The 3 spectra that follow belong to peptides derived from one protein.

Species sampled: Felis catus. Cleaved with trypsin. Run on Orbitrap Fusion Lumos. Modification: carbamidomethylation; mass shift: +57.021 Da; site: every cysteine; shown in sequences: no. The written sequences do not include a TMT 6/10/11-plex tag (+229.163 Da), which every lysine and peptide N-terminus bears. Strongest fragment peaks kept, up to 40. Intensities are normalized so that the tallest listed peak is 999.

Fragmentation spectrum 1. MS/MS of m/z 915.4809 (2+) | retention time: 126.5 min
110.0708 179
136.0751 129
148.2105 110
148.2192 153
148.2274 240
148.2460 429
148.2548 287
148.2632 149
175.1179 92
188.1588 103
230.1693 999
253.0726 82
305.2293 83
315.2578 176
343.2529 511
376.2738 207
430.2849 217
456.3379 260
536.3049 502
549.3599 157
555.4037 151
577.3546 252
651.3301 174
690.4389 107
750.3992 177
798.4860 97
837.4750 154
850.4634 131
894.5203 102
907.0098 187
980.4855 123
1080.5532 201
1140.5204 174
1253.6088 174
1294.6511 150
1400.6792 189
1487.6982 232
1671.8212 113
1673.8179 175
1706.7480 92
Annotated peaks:
- intact tag, 230.1693
- b1, 343.2529
- y2, 536.3049
- b3, 577.3546
- y10, 1487.6982
- b2, 430.2849
- y1, 376.2738
- b7, 1080.5532
- y9, 1400.6792
- y4, 750.3992
- a1, 315.2578
- y7, 1140.5204
- y3, 651.3301
- y8, 1253.6088
- a3, 549.3599
- b9, 1294.6511
- b5, 850.4634
- y6, 980.4855
- b4, 690.4389
Leading candidate: LSFICTEVDCK, 0.99

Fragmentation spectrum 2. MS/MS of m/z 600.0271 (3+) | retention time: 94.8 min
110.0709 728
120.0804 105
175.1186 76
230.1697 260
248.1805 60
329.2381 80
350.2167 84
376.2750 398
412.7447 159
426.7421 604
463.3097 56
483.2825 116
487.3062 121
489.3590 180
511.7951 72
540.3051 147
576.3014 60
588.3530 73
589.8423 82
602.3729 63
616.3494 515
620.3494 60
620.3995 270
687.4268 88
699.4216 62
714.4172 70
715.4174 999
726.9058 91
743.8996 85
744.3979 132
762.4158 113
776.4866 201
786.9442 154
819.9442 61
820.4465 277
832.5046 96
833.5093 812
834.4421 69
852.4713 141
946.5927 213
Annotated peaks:
- b5, 715.4174
- y6, 833.5093
- immonium H, 110.0709
- b6^2, 426.7421
- b4, 616.3494
- y1, 376.2750
- y3, 620.3995
- intact tag, 230.1697
- y7, 946.5927
- y5, 776.4866
- y2, 489.3590
- b9^2, 540.3051
- b6, 852.4713
- b3, 487.3062
- b7^2, 483.2825
- y12-NH3^2, 726.9058
- a5, 687.4268
- internal VHI, 350.2167
- b10^2, 589.8423
- b1, 329.2381
- a4, 588.3530
- b8^2, 511.7951
Leading candidate: VTGEVHIGGVMLK, 0.99

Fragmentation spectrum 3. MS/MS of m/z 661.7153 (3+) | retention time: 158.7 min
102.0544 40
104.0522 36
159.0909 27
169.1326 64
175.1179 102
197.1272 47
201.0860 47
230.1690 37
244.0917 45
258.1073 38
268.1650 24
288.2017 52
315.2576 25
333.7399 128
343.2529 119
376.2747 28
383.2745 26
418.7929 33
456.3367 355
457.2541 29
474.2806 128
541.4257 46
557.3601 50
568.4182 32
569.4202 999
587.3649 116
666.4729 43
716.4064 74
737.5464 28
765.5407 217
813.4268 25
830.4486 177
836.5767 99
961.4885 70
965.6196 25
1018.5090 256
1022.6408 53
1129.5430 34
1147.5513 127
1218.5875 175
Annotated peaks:
- b3, 569.4202
- b2, 456.3367
- y8, 1018.5090
- b5, 765.5407
- y6, 830.4486
- y10, 1218.5875
- y3, 474.2806
- y9, 1147.5513
- b1, 343.2529
- y4, 587.3649
- y1, 175.1179
- b6, 836.5767
- y5, 716.4064
- y7, 961.4885
- internal PV-CO, 169.1326
- b8, 1022.6408
- y2, 288.2017
- internal AE, 201.0860
- internal PV, 197.1272
- a3, 541.4257
- internal NE, 244.0917
- b4, 666.4729
- immonium E, 102.0544
- internal AEG, 258.1073
- intact tag, 230.1690
- immonium M, 104.0522
- y9-H2O, 1129.5430
- y3-NH3, 457.2541
- a5, 737.5464
- immonium W, 159.0909
- b7, 965.6196
- a1, 315.2576
- y6-NH3, 813.4268
- internal PVA, 268.1650
Leading candidate: LLIPVAEGMNEIWLR, 0.99

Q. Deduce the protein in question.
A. PH domain-containing protein (FERMT2, A0ABI7WSG6).

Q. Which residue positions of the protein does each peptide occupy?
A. VTGEVHIGGVMLK (35-47), LLIPVAEGMNEIWLR (454-468), LSFICTEVDCK (660-670).

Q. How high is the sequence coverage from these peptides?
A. The peptides include 39 of the 706 residues of the protein (6%).